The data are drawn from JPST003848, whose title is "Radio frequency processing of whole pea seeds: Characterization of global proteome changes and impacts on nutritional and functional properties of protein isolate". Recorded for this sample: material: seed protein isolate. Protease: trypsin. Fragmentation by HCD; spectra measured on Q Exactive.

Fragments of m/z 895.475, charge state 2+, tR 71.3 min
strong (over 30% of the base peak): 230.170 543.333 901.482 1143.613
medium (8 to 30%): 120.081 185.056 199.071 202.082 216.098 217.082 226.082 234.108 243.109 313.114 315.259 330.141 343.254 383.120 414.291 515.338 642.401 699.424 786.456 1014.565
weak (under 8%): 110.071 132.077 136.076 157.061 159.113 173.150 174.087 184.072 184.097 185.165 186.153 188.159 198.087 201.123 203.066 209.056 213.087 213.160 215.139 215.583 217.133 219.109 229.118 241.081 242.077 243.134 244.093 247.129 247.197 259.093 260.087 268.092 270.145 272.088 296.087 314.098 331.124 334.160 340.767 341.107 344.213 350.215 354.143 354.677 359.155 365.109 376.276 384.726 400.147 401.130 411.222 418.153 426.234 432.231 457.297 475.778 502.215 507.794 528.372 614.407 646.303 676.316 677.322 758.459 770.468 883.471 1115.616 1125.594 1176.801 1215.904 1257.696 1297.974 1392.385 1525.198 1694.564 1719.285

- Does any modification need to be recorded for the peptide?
  Yes. Modification list: a TMT 6/10/11-plex tag on the N-terminus.

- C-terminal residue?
  The residue is serine (S).

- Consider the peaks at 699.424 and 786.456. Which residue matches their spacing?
  The residue matching the gap of 87.032 is serine (S), residue mass 87.032.

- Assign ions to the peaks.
  234.108,y2+ +QS
343.254,b1+ +(tmt)-I
414.291,b2+ +A
543.333,b3+ +E
642.401,b4+ +V
699.424,b5+ +G
786.456,b6+ +S
901.482,b7+ +D
1014.565,b8+ +I
1143.613,b9+ +E
216.098,y2-H2O+
217.082,y2-NH3+
330.141,y3-H2O+
331.124,y3-NH3+
418.153,y4-NH3+
883.471,b7-H2O+
1125.594,b9-H2O+
315.259,a1+
515.338,a3+
614.407,a4+
758.459,a6+
1115.616,a9+
174.087,int. SN-CO
184.072,int. SN-H2O
185.056,int. SD-H2O
185.165,int. LV-CO
201.123,int. EV-CO
202.082,int. SN
203.066,int. SD
213.160,int. LV
215.139,int. IE-CO
229.118,int. EV
242.077,int. GSD-H2O
243.109,int. NQ
243.134,int. IE
260.087,int. GSD
359.155,int. VGSD
230.170,whole tag

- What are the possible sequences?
  (tmt)-IAEVGSDIELVSNQS (near certain, 99%)

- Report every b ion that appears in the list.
  b1, b2, b3, b4, b5, b6, b7, b8 and b9.